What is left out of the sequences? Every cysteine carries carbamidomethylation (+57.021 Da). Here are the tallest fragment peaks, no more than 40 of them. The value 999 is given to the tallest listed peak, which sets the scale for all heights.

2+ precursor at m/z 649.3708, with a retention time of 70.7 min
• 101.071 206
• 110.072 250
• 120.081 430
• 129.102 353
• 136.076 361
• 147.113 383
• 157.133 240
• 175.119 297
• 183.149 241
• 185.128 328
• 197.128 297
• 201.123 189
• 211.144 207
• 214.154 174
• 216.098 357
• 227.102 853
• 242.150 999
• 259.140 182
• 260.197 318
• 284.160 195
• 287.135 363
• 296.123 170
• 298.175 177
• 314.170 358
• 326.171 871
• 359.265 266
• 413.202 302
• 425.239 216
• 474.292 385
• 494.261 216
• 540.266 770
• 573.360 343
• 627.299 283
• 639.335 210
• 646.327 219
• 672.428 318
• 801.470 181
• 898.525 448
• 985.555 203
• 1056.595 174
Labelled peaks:
242.15: b3
326.17: int. PEV
540.27: int. PEVVD
898.53: y8
474.29: y4
147.11: y1
314.17: int. VVD
129.10: y1-H2O
573.36: y5
672.43: y6
260.20: y2
413.20: int. SPEV
359.27: y3
425.24: int. PEVV
639.34: int. PEVVDV
101.07: a2
985.56: y9
801.47: y7
214.15: a3
1056.60: y10
Shortlist: {"GAIASPEVVDVLK": "almost certain, 99%"}
Formula: C58H100N14O19
Theoretical neutral mass: 1296.7289 Da
Precursor error: -1.4 ppm
Matched intensity: 56%
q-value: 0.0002
Organism: Saccharomyces cerevisiae
Precursor neutral mass: 1296.727 Da

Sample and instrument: Origin (species): Saccharomyces cerevisiae. Experimental condition: medium: YPD. Digestion enzyme: trypsin. Spectrometer: Q Exactive HF.